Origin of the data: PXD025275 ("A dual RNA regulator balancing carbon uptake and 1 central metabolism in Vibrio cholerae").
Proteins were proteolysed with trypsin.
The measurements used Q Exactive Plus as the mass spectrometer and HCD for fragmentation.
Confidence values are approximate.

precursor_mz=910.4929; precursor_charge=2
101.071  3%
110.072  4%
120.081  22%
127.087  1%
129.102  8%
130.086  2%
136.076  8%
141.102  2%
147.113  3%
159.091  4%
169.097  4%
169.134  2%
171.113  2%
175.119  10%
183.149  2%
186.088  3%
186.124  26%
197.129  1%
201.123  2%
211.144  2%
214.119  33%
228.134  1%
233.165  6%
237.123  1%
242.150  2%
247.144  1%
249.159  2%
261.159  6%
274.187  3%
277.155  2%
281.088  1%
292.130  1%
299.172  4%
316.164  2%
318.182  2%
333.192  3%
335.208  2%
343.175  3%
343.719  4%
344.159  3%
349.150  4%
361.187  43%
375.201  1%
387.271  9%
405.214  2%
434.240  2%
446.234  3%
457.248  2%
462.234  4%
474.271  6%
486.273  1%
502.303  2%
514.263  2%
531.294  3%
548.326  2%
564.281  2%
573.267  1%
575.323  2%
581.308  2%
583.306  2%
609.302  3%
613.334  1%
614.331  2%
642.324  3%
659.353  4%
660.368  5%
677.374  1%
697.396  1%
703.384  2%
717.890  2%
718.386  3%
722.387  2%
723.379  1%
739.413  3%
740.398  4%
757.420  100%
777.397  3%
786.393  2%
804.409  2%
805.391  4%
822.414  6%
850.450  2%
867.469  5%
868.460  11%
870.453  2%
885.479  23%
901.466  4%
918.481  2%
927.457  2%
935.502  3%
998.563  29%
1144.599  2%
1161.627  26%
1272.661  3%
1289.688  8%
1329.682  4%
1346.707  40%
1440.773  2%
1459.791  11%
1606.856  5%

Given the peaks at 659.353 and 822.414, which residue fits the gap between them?
The gap comes to 163.061. The residue that fits is tyrosine (Y), residue mass 163.063.

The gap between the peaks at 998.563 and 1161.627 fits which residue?
The peaks are 163.064 apart, matching tyrosine (Y) with residue mass 163.063.

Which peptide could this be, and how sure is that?
NVFLGQYLQPGTDIVR
Probability: 99%

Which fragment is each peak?
imm. Q (101.071); imm. F (120.081); imm. Y (136.076); LG internal (171.113); y1 (175.119); GQ internal (186.088); a2 (186.124); b2 (214.119); FL-CO internal (233.165); LQ internal (242.150); VF internal (247.144); YL-CO internal (249.159); FL internal (261.159); y2 (274.187); YL internal (277.155); QY internal (292.130); LGQ internal (299.172); FLG internal (318.182); a3 (333.192); b3-H2O (343.175); b3-NH3 (344.159); GQY internal (349.150); b3 (361.187); y3 (387.271); QYL internal (405.214); y8-H2O²⁺ (434.240); b4-NH3 (457.248); LGQY internal (462.234); b4 (474.271); y4 (502.303); b5-NH3 (514.263); b5 (531.294); PGTDIV internal (583.306); b6-NH3 (642.324); b6 (659.353); y6 (660.368); y7-H2O (739.413); y7-NH3 (740.398); y7 (757.420); b7-H2O (804.409); b7-NH3 (805.391); b7 (822.414); y8-H2O (867.469); y8-NH3 (868.460); y8 (885.479); b8-NH3 (918.481); b8 (935.502); y9 (998.563); y10-NH3 (1144.599); y10 (1161.627); y11-NH3 (1272.661); y11 (1289.688); y12-NH3 (1329.682); y12 (1346.707); y13 (1459.791); y14 (1606.856)

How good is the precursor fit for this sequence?
By calculation the m/z is 910.4887, which means an error of +4.6 ppm.